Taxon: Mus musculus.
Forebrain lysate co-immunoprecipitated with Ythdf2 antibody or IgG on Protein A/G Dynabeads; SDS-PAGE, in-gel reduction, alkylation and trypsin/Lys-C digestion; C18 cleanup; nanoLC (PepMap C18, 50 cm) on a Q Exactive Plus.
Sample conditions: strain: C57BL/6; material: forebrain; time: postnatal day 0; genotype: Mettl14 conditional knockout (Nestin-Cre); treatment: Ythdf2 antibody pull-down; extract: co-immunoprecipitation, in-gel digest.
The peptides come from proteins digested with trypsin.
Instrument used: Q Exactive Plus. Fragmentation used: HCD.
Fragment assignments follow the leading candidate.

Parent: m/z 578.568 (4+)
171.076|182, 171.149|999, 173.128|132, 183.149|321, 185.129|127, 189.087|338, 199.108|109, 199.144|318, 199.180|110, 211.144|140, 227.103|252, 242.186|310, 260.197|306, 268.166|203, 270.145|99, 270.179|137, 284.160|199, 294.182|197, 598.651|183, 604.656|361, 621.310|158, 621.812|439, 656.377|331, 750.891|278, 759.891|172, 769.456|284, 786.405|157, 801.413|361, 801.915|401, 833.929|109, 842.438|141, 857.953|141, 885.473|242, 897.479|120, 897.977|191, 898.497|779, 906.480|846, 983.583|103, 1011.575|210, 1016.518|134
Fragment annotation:
294.182  y(2) +FK
750.891  y(11)(2+)
801.413  y(12)(2+) +T
857.953  y(13)(2+) +I
906.480  y(14)(2+) +P
604.656  y(14)(3+)
199.144  b(2) +VV
897.479  y(14)-H2O(2+)
268.166  b(3)-H2O
171.149  a(2)
801.915  y(12)(2+) M+1
897.977  y(14)-H2O(2+) M+1
Rank 1: VVSTLPITH[Carbamidomethyl]QDWLRGKEFK (very low, 15%); else VVSTLPITHQDWLRGKE[Carbamidomethyl]FK (very low, 10%); else VVSTLPITHQD[Carbamidomethyl]WLRGKEFK (very low, 5%)
Positional isomers that this scan does not fully resolve.